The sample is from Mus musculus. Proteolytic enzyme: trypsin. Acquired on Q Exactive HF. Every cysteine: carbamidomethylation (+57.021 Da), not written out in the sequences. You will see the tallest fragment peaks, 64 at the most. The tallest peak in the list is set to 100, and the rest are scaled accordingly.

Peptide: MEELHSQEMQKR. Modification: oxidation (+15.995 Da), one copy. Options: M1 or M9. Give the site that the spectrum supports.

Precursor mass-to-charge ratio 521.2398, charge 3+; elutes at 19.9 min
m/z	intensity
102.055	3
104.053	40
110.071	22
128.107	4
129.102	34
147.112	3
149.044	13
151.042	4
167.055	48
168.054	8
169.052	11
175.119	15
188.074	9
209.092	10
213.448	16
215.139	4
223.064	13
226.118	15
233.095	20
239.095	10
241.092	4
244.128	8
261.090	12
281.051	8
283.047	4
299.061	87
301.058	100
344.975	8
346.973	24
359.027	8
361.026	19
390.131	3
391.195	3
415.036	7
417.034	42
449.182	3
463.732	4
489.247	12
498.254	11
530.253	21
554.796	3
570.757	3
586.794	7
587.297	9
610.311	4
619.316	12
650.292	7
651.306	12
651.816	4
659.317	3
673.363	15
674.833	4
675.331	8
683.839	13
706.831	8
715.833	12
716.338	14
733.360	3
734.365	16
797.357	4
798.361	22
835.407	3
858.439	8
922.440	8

The modification is assigned to M9: MEELHSQEM[Oxidation]QKR. There is a fit between b2+ at 261.090, y8++ at 530.253 and y11++ at 715.833 and M9, and none between b2+ at 261.090, y8++ at 530.253 and y11++ at 715.833 and M1.

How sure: secure
Explained peaks:
- 104.053: imm(M)
- 110.071: imm(H)
- 530.253: y8++
- 233.095: a2+
- 175.119: y1+
- 716.338: y11++ iso1
- 683.839: y11-CH4SO++
- 261.090: b2+
- 715.833: y11++
- 498.254: y8-CH4SO++
- 587.297: y9++ iso1
- 706.831: y11-H2O++
- 922.440: y7+
- 858.439: y7-CH4SO+
- 586.794: y9++
- 390.131: b3+
- 554.796: y9-CH4SO++
- 102.055: imm(E)
- 835.407: y6+